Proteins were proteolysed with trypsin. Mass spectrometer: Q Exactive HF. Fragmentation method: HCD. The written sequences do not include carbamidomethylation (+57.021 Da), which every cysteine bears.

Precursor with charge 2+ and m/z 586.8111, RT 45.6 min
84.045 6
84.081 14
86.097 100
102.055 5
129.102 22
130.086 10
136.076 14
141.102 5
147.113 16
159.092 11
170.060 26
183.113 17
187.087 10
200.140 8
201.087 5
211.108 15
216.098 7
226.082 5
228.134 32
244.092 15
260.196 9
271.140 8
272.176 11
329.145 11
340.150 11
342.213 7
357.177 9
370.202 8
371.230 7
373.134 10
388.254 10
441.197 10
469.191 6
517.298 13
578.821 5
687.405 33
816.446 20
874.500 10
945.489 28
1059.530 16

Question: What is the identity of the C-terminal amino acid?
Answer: The residue is lysine (K).

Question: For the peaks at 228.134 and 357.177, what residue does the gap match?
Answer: Difference 129.043, in line with glutamate (E) (residue mass 129.043).

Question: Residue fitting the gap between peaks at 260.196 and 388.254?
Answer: The spacing comes out at 128.058. That corresponds to glutamine (Q), residue mass 128.059.

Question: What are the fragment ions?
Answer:
* 147.113 = y1
* 260.196 = y2
* 388.254 = y3
* 517.298 = y4
* 687.405 = y6
* 816.446 = y7
* 945.489 = y8
* 1059.530 = y9
* 228.134 = b2
* 357.177 = b3
* 129.102 = y1-H2O
* 130.086 = y1-NH3
* 371.230 = y3-NH3
* 211.108 = b2-NH3
* 340.150 = b3-NH3
* 469.191 = b4-NH3
* 200.140 = a2
* 201.087 = internal AE
* 216.098 = internal NE-CO
* 226.082 = internal NE-H2O
* 244.092 = internal NE
* 329.145 = internal AEQ
* 373.134 = internal NEE
* 84.045 = immonium E-H2O
* 84.081 = immonium K-NH3
* 86.097 = immonium L/I
* 102.055 = immonium E

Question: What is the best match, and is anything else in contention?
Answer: {"INEEVAEQLK": 0.99}